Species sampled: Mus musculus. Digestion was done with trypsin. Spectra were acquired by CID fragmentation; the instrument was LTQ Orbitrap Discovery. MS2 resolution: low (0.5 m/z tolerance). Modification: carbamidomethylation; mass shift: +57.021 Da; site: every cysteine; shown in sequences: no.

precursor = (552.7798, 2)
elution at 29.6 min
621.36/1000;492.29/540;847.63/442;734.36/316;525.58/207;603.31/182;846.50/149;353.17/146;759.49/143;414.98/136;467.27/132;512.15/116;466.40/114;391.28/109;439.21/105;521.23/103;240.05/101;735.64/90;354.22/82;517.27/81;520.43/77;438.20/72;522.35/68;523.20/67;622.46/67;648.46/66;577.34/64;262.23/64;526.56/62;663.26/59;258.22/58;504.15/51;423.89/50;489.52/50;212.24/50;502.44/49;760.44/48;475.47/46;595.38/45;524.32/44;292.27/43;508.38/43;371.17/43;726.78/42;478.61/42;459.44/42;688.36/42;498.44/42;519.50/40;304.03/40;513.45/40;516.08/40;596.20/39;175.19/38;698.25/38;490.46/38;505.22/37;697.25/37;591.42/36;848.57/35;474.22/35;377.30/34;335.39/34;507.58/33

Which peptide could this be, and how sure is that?
QELIETSER - 99%

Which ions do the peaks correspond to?
175.19 y_1; 240.05 b_2-H2O; 258.22 b_2; 353.17 b_3-H2O; 371.17 b_3; 391.28 y_3; 466.40 b_4-H2O; 467.27 b_4-NH3; 474.22 y_4-H2O; 492.29 y_4; 595.38 b_5-H2O; 603.31 y_5-H2O; 621.36 y_5; 622.46 y_5 isotope; 734.36 y_6; 847.63 y_7; 848.57 y_7 isotope

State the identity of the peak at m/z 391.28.
Ion y_3 is the peak at m/z 391.28: the last 3 residues (SER), charge 1+.

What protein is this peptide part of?
Myosin-6 (Myh6, Q02566), residues 1706 to 1714; number of other genes with the same peptide: 1.